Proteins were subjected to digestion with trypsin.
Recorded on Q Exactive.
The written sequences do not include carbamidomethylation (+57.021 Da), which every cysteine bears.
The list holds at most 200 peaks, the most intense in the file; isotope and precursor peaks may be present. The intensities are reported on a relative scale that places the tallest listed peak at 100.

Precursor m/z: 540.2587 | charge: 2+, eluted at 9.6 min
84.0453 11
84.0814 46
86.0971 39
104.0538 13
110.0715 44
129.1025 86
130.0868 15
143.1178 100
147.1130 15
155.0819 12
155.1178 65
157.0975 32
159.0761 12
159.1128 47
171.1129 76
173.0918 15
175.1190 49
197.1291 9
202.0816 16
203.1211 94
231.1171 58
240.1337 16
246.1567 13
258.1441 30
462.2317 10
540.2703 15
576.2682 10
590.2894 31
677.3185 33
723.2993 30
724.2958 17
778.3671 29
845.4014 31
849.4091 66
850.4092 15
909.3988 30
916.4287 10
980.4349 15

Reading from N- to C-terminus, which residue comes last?
Arginine (R).

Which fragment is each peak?
- 175.12: y1
- 246.16: y2
- 462.23: y4
- 590.29: y6
- 677.32: y7
- 778.37: y8
- 849.41: y9
- 980.43: y10
- 231.12: b2
- 203.12: a2
- 84.05: Imm-E-H2O
- 104.05: Imm-M
- 850.41: y9 iso1

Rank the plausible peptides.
{"VMATSGASEAR": 0.90}

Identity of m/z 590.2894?
m/z 590.2894 is due to y6, that is, the last 6 residues (GASEAR), charge 1+.

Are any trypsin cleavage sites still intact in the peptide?
None present.

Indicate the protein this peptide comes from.
histidine kinase (MXAN_3290, Q1D784), residues 428 to 438.